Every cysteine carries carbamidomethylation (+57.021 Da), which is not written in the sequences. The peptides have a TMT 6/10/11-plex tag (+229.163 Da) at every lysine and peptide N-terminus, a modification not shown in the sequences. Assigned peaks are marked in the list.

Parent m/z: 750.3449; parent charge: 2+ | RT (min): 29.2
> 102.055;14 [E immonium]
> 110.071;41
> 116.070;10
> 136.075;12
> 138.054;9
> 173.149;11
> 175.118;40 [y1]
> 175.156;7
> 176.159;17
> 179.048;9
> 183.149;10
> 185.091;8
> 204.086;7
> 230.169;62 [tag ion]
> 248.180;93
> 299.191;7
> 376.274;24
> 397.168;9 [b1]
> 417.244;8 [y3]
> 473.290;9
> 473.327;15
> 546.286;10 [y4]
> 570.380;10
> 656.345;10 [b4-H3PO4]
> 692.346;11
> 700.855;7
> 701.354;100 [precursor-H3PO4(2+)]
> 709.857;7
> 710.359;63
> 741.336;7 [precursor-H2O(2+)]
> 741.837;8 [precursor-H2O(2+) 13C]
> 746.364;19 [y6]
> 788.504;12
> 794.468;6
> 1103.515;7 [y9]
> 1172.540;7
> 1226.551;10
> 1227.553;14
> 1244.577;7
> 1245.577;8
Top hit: S[Phospho]IEDAEEIER
Match confidence: 70%
Could also be: S[Phospho]LEDAEEIER 30%
Precursor neutral mass: 1498.675 Da

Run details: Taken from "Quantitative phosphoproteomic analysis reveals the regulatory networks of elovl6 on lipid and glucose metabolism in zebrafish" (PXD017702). Source organism: Danio rerio. Liver lysis in 8 M urea, trypsin digestion, TMT labelling and pooling, high-pH reverse-phase fractionation into 6 fractions, IMAC phosphopeptide enrichment; nanoLC (EASY-nLC 1000) Q Exactive Plus DDA, HCD. Conditions of this sample: material: liver; extract: IMAC phosphopeptide enrichment; tmt mix: wild type and elovl6 knockout livers. Protein cleavage by trypsin. The spectra come from Q Exactive Plus, and fragmentation was by HCD.